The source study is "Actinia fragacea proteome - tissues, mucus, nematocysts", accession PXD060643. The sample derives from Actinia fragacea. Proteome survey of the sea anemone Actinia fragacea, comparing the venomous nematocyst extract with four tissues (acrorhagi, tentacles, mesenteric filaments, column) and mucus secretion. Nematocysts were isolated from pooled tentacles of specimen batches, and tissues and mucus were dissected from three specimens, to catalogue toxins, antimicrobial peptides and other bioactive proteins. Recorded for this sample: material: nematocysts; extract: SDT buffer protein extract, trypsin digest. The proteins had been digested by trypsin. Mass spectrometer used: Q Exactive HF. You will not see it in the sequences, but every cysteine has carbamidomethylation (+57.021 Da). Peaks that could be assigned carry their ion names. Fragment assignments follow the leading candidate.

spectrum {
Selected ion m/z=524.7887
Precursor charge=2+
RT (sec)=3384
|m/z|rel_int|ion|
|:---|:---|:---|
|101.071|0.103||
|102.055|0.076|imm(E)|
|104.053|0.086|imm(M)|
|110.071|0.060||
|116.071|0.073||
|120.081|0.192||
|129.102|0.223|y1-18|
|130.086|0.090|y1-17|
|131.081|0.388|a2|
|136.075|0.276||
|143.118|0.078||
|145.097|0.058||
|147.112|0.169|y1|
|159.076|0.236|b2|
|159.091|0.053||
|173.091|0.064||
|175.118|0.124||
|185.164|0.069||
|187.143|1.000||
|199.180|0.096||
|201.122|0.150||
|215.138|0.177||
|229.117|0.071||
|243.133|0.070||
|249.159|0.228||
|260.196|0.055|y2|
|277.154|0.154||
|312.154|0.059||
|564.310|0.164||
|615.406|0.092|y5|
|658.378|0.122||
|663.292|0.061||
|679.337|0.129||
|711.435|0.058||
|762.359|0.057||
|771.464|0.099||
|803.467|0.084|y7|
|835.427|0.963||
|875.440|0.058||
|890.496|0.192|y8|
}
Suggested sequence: SASGMLELLK (confidence 0.99)
Mods: none
Calculated mass: 1047.5634 Da
Precursor mass error: -0.6 ppm
Cleavages seen: 5 of 9
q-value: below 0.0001
From protein: Disheveled-associated activator of morphogenesis 2-like (LOC116307050, A0A6P8J0Q7)
Neutral mass: 1047.563 Da
Stretches of unproven order: S1-A2, G4-M5, L6-L8